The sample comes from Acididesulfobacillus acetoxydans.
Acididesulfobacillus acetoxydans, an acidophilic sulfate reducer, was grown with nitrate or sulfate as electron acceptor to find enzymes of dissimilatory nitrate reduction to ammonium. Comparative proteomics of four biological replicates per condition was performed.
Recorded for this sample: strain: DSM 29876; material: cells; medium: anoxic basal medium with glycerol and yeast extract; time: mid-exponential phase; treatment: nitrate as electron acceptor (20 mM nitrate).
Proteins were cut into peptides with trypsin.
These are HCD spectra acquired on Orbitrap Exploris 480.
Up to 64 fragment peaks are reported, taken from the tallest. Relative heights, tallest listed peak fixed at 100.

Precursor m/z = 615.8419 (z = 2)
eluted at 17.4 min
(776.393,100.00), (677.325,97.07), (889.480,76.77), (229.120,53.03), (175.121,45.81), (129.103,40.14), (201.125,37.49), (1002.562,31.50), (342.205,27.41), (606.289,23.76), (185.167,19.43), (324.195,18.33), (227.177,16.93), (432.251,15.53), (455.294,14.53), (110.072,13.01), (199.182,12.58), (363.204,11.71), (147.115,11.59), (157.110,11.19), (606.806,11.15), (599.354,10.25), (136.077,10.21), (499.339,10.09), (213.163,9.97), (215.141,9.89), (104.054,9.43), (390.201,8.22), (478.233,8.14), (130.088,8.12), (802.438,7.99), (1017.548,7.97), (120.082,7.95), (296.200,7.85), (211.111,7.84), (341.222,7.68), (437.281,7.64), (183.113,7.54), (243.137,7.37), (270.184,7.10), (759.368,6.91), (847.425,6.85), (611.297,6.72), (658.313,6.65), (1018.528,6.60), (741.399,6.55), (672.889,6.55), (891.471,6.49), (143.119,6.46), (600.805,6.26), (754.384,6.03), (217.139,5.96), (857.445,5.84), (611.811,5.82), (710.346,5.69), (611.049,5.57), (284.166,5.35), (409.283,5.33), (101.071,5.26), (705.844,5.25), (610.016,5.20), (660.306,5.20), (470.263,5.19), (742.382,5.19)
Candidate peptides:
1) EVILVAQDTSR (almost certain, 99%)
Modifications: none; Molecular formula: C52H91N15O19; Error: +6.2 ppm; Intensity explained: 65%; Protein's organism: Acididesulfobacillus acetoxydans; Order not fixed by the main ion series: E1-V2, T9-S10
Fragment annotation: imm Q 101.071, y1-18 157.110, y1 175.121, internal VI-28 185.167, internal IL-28 199.182, a2 201.125, b2-18 211.111, internal VI 213.163, internal IL 227.177, b2 229.120, b3-18 324.195, b3 342.205, y3 363.204, b4-18 437.281, b4 455.294, y4 478.233, y5 606.289, y6-17 660.306, y6 677.325, y7-17 759.368, y7 776.393, y8 889.480, y9 1002.562